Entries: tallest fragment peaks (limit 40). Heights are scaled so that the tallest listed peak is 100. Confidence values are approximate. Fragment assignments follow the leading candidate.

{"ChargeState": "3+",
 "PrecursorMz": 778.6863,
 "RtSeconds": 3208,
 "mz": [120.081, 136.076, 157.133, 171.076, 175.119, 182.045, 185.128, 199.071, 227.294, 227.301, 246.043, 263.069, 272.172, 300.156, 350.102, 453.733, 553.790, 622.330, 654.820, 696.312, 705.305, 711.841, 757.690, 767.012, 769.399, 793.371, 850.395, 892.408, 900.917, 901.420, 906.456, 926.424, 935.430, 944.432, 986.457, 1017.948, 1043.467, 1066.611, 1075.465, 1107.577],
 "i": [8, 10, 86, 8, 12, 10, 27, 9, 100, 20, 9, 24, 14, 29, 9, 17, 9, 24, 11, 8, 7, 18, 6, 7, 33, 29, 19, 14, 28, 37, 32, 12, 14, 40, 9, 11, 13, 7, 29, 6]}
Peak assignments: y1 175.119; y5 622.330; y6 769.399; y7 906.456; y7++ 453.733; y9++ 553.790; y11++ 654.820; y12++ 711.841; y13++ 793.371; y14++ 850.395; y15++ 900.917; y16++ 944.432; y17++ 1017.948; y18++ 1075.465; b2 185.128; b3 300.156; y15-NH3++ 892.408; y16-H2O++ 935.430; y18-CH4SO++ 1043.467; a2 157.133; DM[Oxidation] internal 263.069; DM[Oxidation]S internal 350.102; imm F 120.081; imm Y 136.076; y15++ iso1 901.420
Proposed peptide: AIDM[Oxidation]STNYNSDSLHFSNVFR 0.99
Molecular formula: C100H148N28O35S
Monoisotopic mass: 2333.0383 Da
Bond coverage: 13 of 19
Source protein: Apolipoprotein B-100 (APOB, P04114)
Position in protein: 1878-1897
Species: Homo sapiens

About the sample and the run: The sample was taken from Homo sapiens. Proteolysis was carried out with trypsin. For these measurements the instrument was Orbitrap Exploris 480 and fragmentation was done by HCD.